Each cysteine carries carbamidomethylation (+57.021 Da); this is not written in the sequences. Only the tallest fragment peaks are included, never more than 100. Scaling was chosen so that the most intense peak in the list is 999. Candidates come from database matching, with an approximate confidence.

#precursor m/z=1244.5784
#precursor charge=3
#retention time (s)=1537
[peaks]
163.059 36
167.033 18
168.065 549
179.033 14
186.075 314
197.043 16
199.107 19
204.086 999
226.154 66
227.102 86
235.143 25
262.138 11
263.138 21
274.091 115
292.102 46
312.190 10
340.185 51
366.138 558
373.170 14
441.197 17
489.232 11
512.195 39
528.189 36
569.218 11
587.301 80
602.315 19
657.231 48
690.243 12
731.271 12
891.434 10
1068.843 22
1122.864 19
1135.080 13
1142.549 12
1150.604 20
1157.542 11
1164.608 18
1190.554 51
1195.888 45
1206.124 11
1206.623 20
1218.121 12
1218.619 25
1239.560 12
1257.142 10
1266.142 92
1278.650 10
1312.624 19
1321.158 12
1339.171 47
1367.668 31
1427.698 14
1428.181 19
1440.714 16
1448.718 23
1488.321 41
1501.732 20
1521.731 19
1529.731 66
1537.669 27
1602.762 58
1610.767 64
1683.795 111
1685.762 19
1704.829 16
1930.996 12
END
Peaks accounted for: y2 (262.14), y5 (587.30), y14 (1501.73), b2 (263.14), b4 (489.23), b5 (602.32), y3-H2O (373.17), a2 (235.14), oxonium HexNAc-2H2O (168.07), oxonium HexNAc-H2O (186.08), oxonium HexNAc (204.09), oxonium HexHexNAc (366.14), oxonium HexHexNAcFuc (512.20), oxonium Hex2HexNAc (528.19), Y0^2+ (1164.61), Y1^2+ (1266.14), Y1+Fuc^2+ (1339.17), Y2^2+ (1367.67), Y2+Fuc^2+ (1440.71), Y3^2+ (1448.72), Y4^2+ (1529.73), Y5^2+ (1610.77), int. PE-CO (199.11), int. PK (226.15), int. PE (227.10), int. PEL (340.19), int. PVED (441.20)
Candidate: VYPELPKPSISSNNSKPVEDK with an N-glycan of about 1404 Da, composition not settled
Confidence: high, 90%
Neutral mass: 3730.713 Da

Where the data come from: The sample was digested using trypsin. The data were collected using HCD fragmentation.